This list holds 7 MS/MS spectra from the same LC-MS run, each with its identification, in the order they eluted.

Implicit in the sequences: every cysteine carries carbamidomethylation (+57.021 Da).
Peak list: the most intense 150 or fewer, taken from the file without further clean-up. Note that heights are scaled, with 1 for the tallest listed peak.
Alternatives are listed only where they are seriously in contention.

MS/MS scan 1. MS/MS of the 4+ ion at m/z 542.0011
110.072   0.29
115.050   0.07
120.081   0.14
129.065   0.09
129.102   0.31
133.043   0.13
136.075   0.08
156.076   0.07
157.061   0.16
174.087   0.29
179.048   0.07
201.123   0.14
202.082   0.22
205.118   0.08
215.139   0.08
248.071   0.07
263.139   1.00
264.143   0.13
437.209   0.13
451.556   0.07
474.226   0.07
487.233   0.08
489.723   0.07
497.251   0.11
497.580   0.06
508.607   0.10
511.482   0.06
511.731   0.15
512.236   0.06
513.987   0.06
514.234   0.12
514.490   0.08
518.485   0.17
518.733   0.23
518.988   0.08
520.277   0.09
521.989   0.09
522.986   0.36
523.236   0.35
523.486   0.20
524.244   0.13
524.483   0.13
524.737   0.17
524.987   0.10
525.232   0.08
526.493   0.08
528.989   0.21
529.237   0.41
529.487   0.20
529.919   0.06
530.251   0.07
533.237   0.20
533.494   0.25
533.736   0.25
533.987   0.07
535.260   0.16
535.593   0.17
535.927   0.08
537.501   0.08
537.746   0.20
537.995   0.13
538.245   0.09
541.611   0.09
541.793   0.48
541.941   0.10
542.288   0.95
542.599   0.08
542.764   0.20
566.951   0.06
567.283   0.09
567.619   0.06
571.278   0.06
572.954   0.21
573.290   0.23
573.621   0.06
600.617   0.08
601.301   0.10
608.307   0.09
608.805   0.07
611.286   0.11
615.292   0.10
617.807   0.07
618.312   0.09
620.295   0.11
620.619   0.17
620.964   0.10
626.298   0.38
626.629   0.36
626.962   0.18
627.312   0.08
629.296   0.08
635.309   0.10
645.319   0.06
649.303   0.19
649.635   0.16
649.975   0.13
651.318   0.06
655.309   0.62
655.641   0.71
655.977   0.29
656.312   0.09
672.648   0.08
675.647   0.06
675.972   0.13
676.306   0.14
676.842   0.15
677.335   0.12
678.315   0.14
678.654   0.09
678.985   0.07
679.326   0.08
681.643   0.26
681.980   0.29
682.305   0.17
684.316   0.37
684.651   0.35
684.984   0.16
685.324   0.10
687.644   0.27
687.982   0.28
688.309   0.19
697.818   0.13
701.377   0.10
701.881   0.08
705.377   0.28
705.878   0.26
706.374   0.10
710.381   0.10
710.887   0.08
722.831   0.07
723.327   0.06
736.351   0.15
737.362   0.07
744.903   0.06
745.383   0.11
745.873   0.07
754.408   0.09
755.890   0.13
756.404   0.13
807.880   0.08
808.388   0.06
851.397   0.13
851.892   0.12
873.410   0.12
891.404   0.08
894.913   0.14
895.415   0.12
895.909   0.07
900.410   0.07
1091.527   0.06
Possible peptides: {"NSSCLNHHTQIHTDEKPF": 0.99}
Explained intensity: 35%
Observed mass: 2163.975 Da
Order not shown by the fragments: T9-I11, E15-K16, P17-F18
Marked peaks:
immonium H: 110.072
immonium F: 120.081
immonium C(cam): 133.043
a2: 174.087
b2: 202.082
y2: 263.139
y2+i: 264.143
y7²⁺: 437.209
y11³⁺: 451.556
y12³⁺: 497.251
y4: 520.277
y13³⁺: 535.260
y13³⁺+i: 535.593
y13³⁺+2i: 535.927
prec-H2O⁴⁺: 537.501
prec-NH3⁴⁺: 537.746
prec-NH3⁴⁺+i: 537.995
prec-NH3⁴⁺+2i: 538.245
y14³⁺: 572.954
y14³⁺+i: 573.290
y14³⁺+2i: 573.621
y10²⁺: 608.307
y10²⁺+i: 608.805
y15³⁺: 626.298
y15³⁺+i: 626.629
y15³⁺+2i: 626.962
y5: 635.309
y16³⁺: 655.309
y16³⁺+i: 655.641
y16³⁺+2i: 655.977
y16³⁺+3i: 656.312
y11²⁺: 676.842
y17³⁺: 684.316
y17³⁺+i: 684.651
y17³⁺+2i: 684.984
y17³⁺+3i: 685.324
y6: 736.351
y7: 873.410

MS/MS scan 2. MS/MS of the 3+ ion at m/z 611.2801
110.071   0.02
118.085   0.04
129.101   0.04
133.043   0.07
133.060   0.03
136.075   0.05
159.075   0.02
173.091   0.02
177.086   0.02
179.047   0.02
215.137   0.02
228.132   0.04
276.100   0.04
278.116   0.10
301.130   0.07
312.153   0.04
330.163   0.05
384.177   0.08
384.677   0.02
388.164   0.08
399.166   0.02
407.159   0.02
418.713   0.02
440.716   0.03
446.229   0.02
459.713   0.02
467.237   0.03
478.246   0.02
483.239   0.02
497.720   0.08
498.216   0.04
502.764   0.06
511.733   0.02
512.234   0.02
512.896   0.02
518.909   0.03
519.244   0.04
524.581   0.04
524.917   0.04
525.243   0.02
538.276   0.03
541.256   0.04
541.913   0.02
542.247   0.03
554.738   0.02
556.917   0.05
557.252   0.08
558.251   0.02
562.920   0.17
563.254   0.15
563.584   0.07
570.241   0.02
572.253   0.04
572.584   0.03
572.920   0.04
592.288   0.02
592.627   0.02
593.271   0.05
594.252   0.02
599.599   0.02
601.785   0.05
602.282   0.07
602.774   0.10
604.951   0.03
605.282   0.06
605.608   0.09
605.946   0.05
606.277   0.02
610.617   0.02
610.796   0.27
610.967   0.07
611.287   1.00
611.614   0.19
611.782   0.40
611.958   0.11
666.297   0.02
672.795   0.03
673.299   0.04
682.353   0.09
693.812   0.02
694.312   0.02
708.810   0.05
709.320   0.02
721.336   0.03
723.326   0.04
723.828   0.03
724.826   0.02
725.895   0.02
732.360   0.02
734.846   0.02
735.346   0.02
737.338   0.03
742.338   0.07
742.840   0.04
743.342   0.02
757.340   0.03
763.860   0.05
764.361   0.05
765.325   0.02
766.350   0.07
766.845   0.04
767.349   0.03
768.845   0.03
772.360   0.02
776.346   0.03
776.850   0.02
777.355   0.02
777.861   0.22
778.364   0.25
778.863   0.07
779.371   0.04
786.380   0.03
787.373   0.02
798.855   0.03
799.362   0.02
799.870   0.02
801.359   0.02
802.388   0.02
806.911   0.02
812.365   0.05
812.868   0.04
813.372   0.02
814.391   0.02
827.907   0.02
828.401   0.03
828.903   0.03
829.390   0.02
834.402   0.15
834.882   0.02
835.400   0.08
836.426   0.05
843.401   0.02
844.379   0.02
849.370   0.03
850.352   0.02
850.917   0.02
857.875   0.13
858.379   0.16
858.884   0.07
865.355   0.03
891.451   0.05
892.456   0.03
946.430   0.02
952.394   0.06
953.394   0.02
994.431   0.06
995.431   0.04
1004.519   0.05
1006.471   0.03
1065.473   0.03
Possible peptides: {"YHTVHELSARECACV": 0.99}
Explained intensity: 28%
Observed mass: 1830.818 Da
Order not shown by the fragments: T3-V4, H5-E6, A9-C12
Marked peaks:
immonium H: 110.071
y1: 118.085
immonium C(cam): 133.043
immonium Y: 136.075
y2: 278.116
b2: 301.130
ELS-H2O internal: 312.153
ELS internal: 330.163
b6²⁺: 384.177
b6²⁺+i: 384.677
b7²⁺: 440.716
b4-H2O: 483.239
prec-H2O³⁺: 605.282
prec-NH3³⁺: 605.608
prec-NH3³⁺+i: 605.946
prec-NH3³⁺+2i: 606.277
y11²⁺: 666.297
b12²⁺: 742.338
b12²⁺+i: 742.840
b12²⁺+2i: 743.342
y13-H2O²⁺: 757.340
y13²⁺: 766.350
y13²⁺+i: 766.845
y13²⁺+2i: 767.349
b13-H2O²⁺: 768.845
b13²⁺: 777.861
b13²⁺+i: 778.364
b13²⁺+2i: 778.863
b13²⁺+3i: 779.371
y14²⁺: 834.882
b14-NH3²⁺: 849.370
b14²⁺: 857.875
b14²⁺+i: 858.379
b14²⁺+2i: 858.884
y7: 865.355
y8: 952.394
y8+i: 953.394
y9: 1065.473

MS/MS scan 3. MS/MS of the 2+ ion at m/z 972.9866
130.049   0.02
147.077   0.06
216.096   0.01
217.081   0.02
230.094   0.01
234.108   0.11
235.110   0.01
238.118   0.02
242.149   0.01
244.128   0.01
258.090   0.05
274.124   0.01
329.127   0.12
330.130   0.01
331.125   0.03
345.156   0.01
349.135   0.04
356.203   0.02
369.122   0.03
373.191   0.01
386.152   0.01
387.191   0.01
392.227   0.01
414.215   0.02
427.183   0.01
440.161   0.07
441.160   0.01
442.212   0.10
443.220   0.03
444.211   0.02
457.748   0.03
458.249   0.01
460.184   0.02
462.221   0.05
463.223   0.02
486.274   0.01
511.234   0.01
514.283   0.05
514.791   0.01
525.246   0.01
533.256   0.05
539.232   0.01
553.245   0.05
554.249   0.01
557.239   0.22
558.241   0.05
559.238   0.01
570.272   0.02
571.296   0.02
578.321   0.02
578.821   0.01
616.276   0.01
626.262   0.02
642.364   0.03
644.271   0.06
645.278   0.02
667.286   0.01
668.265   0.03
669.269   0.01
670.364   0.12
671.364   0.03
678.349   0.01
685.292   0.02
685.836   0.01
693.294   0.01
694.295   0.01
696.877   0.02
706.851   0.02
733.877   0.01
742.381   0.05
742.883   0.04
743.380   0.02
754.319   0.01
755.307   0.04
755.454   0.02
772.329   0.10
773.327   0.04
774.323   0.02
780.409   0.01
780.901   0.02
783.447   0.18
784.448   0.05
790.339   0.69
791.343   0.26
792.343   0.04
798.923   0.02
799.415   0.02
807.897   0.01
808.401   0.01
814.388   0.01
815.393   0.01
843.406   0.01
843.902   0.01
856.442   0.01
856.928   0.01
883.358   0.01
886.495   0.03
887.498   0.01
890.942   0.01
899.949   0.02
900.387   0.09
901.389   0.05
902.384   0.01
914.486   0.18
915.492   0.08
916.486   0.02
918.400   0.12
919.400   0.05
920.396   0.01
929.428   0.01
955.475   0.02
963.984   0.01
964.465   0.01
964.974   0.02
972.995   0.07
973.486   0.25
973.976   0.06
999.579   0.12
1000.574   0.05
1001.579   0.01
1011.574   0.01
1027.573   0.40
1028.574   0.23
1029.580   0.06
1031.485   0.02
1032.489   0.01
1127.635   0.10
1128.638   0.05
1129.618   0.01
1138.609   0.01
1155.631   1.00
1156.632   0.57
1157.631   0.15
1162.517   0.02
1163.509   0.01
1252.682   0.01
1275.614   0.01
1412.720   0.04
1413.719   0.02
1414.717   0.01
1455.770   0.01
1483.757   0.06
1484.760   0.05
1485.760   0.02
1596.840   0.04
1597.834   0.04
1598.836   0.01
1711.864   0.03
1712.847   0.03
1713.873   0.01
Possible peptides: {"RAGASAGVLMIQPCALDSQ": 0.99}
Explained intensity: 84%
Observed mass: 1943.959 Da
Order not shown by the fragments: R1-A4, S5-G7
Marked peaks:
y1-NH3: 130.049
y1: 147.077
y2-H2O: 216.096
y2-NH3: 217.081
PC-CO internal: 230.094
y2: 234.108
y2+i: 235.110
IQ internal: 242.149
PC internal: 258.090
PCA internal: 329.127
PCA internal+i: 330.130
y3-H2O: 331.125
y3: 349.135
b4: 356.203
MIQ internal: 373.191
QPC internal: 386.152
ALDS internal: 387.191
b9²⁺: 392.227
PCAL internal: 442.212
y4-H2O: 444.211
b10²⁺: 457.748
b10²⁺+i: 458.249
CALD internal: 460.184
y4: 462.221
y4+i: 463.223
LMIQ internal: 486.274
y5: 533.256
PCALD internal: 557.239
PCALD internal+i: 558.241
b7: 571.296
b12²⁺: 578.321
b12²⁺+i: 578.821
PCALDS internal: 644.271
PCALDS internal+i: 645.278
b8: 670.364
b8+i: 671.364
y6: 693.294
y6+i: 694.295
b14²⁺: 706.851
b15-NH3²⁺: 733.877
b15²⁺: 742.381
b15²⁺+i: 742.883
b15²⁺+2i: 743.380
a9: 755.454
y7-H2O: 772.329
y7-H2O+i: 773.327
b9: 783.447
b9+i: 784.448
y7: 790.339
y7+i: 791.343
y7+2i: 792.343
b16²⁺: 798.923
b17²⁺: 856.442
a10: 886.495
a10+i: 887.498
b18-H2O²⁺: 890.942
b18²⁺: 899.949
y8-H2O: 900.387
y8-H2O+i: 901.389
b10: 914.486
b10+i: 915.492
y8: 918.400
y8+i: 919.400
y8+2i: 920.396
prec-H2O²⁺: 963.984
prec-NH3²⁺: 964.465
prec-NH3²⁺+i: 964.974
a11: 999.579
a11+i: 1000.574
a11+2i: 1001.579
b11: 1027.573
b11+i: 1028.574
b11+2i: 1029.580
y9: 1031.485
y9+i: 1032.489
a12: 1127.635
a12+i: 1128.638
b12-NH3: 1138.609
b12: 1155.631
b12+i: 1156.632
b12+2i: 1157.631
y10: 1162.517
b13: 1252.682
y11: 1275.614
b14: 1412.720
b14+i: 1413.719
b14+2i: 1414.717
b15: 1483.757
b15+i: 1484.760
b15+2i: 1485.760
b16: 1596.840
b16+i: 1597.834
b16+2i: 1598.836
b17: 1711.864

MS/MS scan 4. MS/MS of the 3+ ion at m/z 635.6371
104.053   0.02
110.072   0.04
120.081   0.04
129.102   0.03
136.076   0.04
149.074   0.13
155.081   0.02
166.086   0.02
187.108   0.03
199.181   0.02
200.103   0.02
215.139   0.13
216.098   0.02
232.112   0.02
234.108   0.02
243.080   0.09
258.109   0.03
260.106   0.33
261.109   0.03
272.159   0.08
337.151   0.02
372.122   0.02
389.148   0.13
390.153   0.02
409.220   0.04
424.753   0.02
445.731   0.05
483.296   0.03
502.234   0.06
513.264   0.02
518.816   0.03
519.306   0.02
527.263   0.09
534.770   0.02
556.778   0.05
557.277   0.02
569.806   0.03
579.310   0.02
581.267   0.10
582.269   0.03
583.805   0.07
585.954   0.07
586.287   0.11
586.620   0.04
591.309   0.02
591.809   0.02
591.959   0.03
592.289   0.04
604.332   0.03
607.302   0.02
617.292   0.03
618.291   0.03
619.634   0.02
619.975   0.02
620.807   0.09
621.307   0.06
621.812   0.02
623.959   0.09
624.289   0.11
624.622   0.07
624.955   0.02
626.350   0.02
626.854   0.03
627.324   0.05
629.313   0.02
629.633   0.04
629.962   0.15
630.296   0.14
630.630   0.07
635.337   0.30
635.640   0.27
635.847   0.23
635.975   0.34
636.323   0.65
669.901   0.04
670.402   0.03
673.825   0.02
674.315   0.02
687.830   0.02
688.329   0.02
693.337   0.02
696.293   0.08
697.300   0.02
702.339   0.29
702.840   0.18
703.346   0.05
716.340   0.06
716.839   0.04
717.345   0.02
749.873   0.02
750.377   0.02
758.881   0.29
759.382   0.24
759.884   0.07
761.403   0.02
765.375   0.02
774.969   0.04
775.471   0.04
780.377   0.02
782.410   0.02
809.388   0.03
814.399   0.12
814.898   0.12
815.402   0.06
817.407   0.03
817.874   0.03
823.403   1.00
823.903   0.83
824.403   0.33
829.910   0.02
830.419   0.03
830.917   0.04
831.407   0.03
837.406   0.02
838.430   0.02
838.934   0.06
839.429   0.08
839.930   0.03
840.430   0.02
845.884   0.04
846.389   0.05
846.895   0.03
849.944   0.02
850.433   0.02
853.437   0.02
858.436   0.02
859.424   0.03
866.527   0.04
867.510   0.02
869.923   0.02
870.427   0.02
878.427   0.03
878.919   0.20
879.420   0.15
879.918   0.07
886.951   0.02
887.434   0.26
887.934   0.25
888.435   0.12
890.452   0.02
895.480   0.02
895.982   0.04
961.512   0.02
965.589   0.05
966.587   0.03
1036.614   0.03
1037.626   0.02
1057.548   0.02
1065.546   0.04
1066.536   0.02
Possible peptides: {"MQELYQRFLDGDHGPV": 0.99}
Explained intensity: 65%
Observed mass: 1903.889 Da
Order not shown by the fragments: R7-L9, G11-D12, P15-V16
Marked peaks:
immonium M: 104.053
immonium H: 110.072
immonium F: 120.081
immonium Y: 136.076
GP internal: 155.081
y2: 215.139
a2: 232.112
b2-NH3: 243.080
QE internal: 258.109
b2: 260.106
b2+i: 261.109
y3: 272.159
b3-NH3: 372.122
b3: 389.148
b3+i: 390.153
y4: 409.220
b4: 502.234
y10²⁺: 556.778
y10²⁺+i: 557.277
y6: 581.267
y6+i: 582.269
y15³⁺: 591.959
y15³⁺+i: 592.289
y11²⁺: 620.807
y11²⁺+i: 621.307
y11²⁺+2i: 621.812
prec-H2O³⁺: 629.633
prec-NH3³⁺: 629.962
prec-NH3³⁺+i: 630.296
prec-NH3³⁺+2i: 630.630
prec³⁺: 635.640
prec³⁺+i: 635.975
y12-H2O²⁺: 693.337
y7: 696.293
y7+i: 697.300
y12²⁺: 702.339
y12²⁺+i: 702.840
y12²⁺+2i: 703.346
y13-H2O²⁺: 749.873
y13-H2O²⁺+i: 750.377
y13²⁺: 758.881
y13²⁺+i: 759.382
y13²⁺+2i: 759.884
y14-H2O²⁺: 814.399
y14-H2O²⁺+i: 814.898
y14-H2O²⁺+2i: 815.402
y14²⁺: 823.403
y14²⁺+i: 823.903
y14²⁺+2i: 824.403
b14²⁺: 845.884
b14²⁺+i: 846.389
b14²⁺+2i: 846.895
y15-H2O²⁺: 878.427
y15-NH3²⁺: 878.919
y15-NH3²⁺+i: 879.420
y15-NH3²⁺+2i: 879.918
y15²⁺: 887.434
y15²⁺+i: 887.934
y15²⁺+2i: 888.435

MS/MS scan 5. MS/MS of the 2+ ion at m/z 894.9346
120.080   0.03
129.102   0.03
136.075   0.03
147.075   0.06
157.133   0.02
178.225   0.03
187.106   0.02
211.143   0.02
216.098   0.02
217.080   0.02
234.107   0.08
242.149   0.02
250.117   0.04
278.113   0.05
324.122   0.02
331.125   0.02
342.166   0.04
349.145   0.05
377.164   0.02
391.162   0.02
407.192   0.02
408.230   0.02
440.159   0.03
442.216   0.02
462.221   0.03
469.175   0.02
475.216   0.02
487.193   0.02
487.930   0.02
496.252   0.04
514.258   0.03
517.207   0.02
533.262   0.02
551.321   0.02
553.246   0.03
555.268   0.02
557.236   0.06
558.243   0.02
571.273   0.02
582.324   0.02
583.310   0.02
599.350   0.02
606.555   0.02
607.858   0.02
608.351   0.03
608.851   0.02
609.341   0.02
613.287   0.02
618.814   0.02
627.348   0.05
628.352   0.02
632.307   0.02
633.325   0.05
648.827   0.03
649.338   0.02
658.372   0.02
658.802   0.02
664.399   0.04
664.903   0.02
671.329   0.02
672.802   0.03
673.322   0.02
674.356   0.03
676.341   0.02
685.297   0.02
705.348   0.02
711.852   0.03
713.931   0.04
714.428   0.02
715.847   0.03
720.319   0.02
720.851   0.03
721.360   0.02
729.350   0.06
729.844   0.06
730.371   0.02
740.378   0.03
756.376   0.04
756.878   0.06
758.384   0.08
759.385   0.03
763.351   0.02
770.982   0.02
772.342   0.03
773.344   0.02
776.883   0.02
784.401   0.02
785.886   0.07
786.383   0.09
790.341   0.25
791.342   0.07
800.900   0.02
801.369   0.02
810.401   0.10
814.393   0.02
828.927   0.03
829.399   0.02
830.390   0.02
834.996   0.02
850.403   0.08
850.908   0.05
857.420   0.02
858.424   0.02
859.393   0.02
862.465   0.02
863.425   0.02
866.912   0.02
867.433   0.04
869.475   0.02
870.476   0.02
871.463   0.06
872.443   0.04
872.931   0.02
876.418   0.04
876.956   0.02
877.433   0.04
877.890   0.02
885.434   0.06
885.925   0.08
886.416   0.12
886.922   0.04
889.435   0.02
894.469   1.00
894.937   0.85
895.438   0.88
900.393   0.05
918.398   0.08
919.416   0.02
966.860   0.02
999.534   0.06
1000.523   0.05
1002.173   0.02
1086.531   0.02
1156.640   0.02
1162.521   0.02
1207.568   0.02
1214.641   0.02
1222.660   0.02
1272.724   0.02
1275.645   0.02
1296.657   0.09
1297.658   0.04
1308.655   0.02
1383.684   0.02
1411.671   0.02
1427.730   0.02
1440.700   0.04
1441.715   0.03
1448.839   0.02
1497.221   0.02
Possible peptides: {"AGASAGVLMIQPCALDSQ": 0.99}
Explained intensity: 43%
Observed mass: 1787.855 Da
Order not shown by the fragments: A1-V7, P12-C13, L15-D16
Marked peaks:
y1: 147.075
y2-H2O: 216.098
y2-NH3: 217.080
y2: 234.107
y3-H2O: 331.125
y4: 462.221
b7-H2O: 496.252
b7: 514.258
y5: 533.262
PCALD internal: 557.236
PCALD internal+i: 558.243
a8: 599.350
b8-H2O: 609.341
b8: 627.348
b8+i: 628.352
b9-H2O: 740.378
b9: 758.384
b9+i: 759.385
y7-H2O: 772.342
y7-H2O+i: 773.344
y7: 790.341
y7+i: 791.342
b10: 871.463
prec-H2O²⁺: 885.925
prec-NH3²⁺: 886.416
prec-NH3²⁺+i: 886.922
prec²⁺: 894.937
prec²⁺+i: 895.438
y8-H2O: 900.393
y8: 918.398
b11: 999.534
y10: 1162.521

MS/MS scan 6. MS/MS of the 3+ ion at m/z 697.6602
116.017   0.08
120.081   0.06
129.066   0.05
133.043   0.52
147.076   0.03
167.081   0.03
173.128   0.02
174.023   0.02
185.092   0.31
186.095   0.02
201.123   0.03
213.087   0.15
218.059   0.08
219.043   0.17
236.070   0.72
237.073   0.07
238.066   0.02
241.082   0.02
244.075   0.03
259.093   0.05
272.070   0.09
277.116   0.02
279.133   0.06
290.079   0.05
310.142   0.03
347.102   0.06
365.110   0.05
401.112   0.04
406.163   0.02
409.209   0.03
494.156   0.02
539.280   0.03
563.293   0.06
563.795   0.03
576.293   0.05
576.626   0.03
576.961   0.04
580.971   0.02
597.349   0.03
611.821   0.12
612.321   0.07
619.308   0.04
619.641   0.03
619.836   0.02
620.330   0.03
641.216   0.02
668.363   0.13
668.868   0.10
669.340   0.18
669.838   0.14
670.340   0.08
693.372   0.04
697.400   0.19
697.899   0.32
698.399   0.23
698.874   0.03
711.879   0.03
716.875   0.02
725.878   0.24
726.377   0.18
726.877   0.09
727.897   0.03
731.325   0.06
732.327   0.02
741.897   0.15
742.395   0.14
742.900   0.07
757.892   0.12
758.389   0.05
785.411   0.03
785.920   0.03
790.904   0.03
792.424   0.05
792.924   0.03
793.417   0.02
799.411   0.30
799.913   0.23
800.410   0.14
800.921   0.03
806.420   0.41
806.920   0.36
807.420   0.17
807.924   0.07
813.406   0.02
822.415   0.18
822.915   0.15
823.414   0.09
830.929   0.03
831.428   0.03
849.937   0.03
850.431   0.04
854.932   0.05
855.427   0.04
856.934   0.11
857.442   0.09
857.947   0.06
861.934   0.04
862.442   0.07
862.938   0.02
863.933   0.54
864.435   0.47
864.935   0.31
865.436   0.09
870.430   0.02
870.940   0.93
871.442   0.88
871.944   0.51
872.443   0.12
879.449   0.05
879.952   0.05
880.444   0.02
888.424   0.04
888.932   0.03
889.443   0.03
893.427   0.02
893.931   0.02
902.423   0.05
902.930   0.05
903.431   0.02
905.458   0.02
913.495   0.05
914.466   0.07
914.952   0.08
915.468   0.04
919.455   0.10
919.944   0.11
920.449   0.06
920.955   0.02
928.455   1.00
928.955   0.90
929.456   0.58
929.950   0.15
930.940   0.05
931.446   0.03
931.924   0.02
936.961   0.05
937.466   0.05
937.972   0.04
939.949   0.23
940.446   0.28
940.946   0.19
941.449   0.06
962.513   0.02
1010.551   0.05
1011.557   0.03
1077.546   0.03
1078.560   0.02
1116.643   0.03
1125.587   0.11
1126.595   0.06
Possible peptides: {"DPPVLFRHYPDIFEECG": 0.99}
Explained intensity: 55%
Observed mass: 2089.959 Da
Order not shown by the fragments: D1-P2, L5-H8, C16-G17
Marked peaks:
immonium F: 120.081
immonium C(cam): 133.043
a2: 185.092
a2+i: 186.095
b2: 213.087
y2-H2O: 218.059
y2: 236.070
y2+i: 237.073
EE-H2O internal: 241.082
EE internal: 259.093
EC-H2O internal: 272.070
FE internal: 277.116
EC internal: 290.079
b3: 310.142
y3-H2O: 347.102
y3: 365.110
FEE internal: 406.163
b4: 409.209
y4: 494.156
b9²⁺: 563.293
b9²⁺+i: 563.795
b10²⁺: 611.821
b10²⁺+i: 612.321
y5: 641.216
b11²⁺: 669.340
b11²⁺+i: 669.838
b11²⁺+2i: 670.340
b12-H2O²⁺: 716.875
b12²⁺: 725.878
b12²⁺+i: 726.377
b12²⁺+2i: 726.877
PDIFEE internal: 731.325
PDIFEE internal+i: 732.327
b13-NH3²⁺: 790.904
b13²⁺: 799.411
b13²⁺+i: 799.913
b13²⁺+2i: 800.410
b14-H2O²⁺: 854.932
b14-H2O²⁺+i: 855.427
b14²⁺: 863.933
b14²⁺+i: 864.435
b14²⁺+2i: 864.935
b14²⁺+3i: 865.436
b15-H2O²⁺: 919.455
b15-NH3²⁺: 919.944
b15-NH3²⁺+i: 920.449
b15-NH3²⁺+2i: 920.955
b15²⁺: 928.455
b15²⁺+i: 928.955
b15²⁺+2i: 929.456
b15²⁺+3i: 929.950
y15-H2O²⁺: 930.940
y15-H2O²⁺+i: 931.446
y15²⁺: 939.949
y15²⁺+i: 940.446
y15²⁺+2i: 940.946
y15²⁺+3i: 941.449
b8: 962.513
b9: 1125.587
b9+i: 1126.595

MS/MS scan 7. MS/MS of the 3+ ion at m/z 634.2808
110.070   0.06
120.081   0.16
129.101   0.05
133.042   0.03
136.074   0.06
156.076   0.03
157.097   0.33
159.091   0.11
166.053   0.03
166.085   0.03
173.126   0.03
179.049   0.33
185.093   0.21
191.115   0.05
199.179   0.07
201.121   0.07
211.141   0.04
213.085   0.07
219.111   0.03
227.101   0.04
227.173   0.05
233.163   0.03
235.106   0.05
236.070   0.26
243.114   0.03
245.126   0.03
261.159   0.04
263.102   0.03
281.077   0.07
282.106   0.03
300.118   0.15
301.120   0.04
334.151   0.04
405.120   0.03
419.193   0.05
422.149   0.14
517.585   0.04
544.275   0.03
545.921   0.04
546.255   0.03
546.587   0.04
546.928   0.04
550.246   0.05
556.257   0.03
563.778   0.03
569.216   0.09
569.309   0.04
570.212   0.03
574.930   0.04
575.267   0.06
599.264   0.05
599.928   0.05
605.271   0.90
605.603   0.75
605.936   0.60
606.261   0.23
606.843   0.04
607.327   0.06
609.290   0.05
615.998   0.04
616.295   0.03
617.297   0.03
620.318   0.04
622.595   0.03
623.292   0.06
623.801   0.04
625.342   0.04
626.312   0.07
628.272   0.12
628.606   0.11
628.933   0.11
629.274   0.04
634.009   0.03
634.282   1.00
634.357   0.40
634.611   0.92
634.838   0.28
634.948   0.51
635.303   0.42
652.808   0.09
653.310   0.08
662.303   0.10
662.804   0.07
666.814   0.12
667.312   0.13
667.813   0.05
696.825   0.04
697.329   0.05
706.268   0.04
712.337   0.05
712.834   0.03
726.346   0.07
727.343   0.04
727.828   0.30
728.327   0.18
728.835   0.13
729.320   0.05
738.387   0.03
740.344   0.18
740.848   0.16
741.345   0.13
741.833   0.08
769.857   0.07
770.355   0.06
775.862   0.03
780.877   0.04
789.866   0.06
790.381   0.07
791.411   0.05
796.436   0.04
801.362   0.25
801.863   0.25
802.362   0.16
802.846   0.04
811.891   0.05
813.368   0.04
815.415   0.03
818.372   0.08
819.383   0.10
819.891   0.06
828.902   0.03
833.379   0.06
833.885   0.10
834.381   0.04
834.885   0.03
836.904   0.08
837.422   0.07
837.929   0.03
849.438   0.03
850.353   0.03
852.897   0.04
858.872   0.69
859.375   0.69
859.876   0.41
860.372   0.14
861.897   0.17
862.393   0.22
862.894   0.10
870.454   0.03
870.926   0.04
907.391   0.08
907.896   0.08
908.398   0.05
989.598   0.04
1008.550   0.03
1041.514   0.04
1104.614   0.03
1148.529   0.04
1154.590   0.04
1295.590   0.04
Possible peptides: {"SPDFMNSFRIHFWGC": 0.99}
Explained intensity: 69%
Observed mass: 1899.821 Da
Order not shown by the fragments: N6-I10
Marked peaks:
immonium H: 110.070
immonium F: 120.081
immonium C(cam): 133.042
a2: 157.097
immonium W: 159.091
y1: 179.049
b2: 185.093
PD internal: 213.085
SF internal: 235.106
y2: 236.070
DF internal: 263.102
b3-H2O: 282.106
b3: 300.118
b3+i: 301.120
y3: 422.149
y4: 569.216
y14³⁺: 605.271
y14³⁺+i: 605.603
y14³⁺+2i: 605.936
prec-H2O³⁺: 628.272
prec-H2O³⁺+i: 628.606
prec³⁺: 634.282
prec³⁺+i: 634.611
prec³⁺+2i: 634.948
y10²⁺: 662.303
y10²⁺+i: 662.804
b11²⁺: 666.814
b11²⁺+i: 667.312
b11²⁺+2i: 667.813
y5: 706.268
y11²⁺: 727.828
y11²⁺+i: 728.327
y11²⁺+2i: 728.835
b12²⁺: 740.344
b12²⁺+i: 740.848
b12²⁺+2i: 741.345
y12²⁺: 801.362
y12²⁺+i: 801.863
y12²⁺+2i: 802.362
b13²⁺: 833.379
b13²⁺+i: 833.885
b13²⁺+2i: 834.381
b13²⁺+3i: 834.885
y13-NH3²⁺: 850.353
b14-H2O²⁺: 852.897
y13²⁺: 858.872
y13²⁺+i: 859.375
y13²⁺+2i: 859.876
y13²⁺+3i: 860.372
b14²⁺: 861.897
b14²⁺+i: 862.393
b14²⁺+2i: 862.894
y14²⁺: 907.391
y14²⁺+i: 907.896
y14²⁺+2i: 908.398

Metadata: Experimental condition: run type: standard. Fragmented by HCD. The sample consists of synthetic peptides.